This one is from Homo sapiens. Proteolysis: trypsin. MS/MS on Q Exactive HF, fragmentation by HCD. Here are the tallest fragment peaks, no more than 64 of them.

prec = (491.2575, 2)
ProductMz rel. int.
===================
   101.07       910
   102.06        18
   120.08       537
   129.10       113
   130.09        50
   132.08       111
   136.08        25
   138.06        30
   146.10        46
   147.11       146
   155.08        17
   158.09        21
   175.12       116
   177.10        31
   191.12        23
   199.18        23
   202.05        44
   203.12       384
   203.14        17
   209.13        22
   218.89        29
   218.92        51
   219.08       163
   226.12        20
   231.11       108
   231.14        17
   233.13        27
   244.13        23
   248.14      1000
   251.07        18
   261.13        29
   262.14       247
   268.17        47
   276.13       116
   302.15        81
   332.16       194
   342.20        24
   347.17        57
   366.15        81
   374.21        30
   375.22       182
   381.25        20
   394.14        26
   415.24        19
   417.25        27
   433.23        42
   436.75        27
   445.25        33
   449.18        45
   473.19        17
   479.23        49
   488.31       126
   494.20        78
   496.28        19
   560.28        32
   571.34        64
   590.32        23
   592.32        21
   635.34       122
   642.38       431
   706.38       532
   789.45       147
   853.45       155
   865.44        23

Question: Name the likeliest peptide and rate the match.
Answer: (+57.02)-AFAM(+15.99)IIDK, probability 90%

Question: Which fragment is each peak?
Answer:
- y1, 147.11
- y2, 262.14
- y3, 375.22
- y4, 488.31
- y5, 635.34
- y6, 706.38
- y7, 853.45
- b2, 276.13
- b3, 347.17
- b4, 494.20
- y1-H2O, 129.10
- y1-NH3, 130.09
- y2-H2O, 244.13
- y5-CH4SO, 571.34
- y6-CH4SO, 642.38
- y7-CH4SO, 789.45
- a1, 101.07
- a2, 248.14
- int AM(+15.99), 219.08
- int M(+15.99)I-CO, 233.13
- int M(+15.99)I, 261.13
- int AM(+15.99)I, 332.16
- int IID, 342.20
- int FAM(+15.99), 366.15
- int M(+15.99)II, 374.21
- int AM(+15.99)II, 445.25
- int FAM(+15.99)I, 479.23
- imm F, 120.08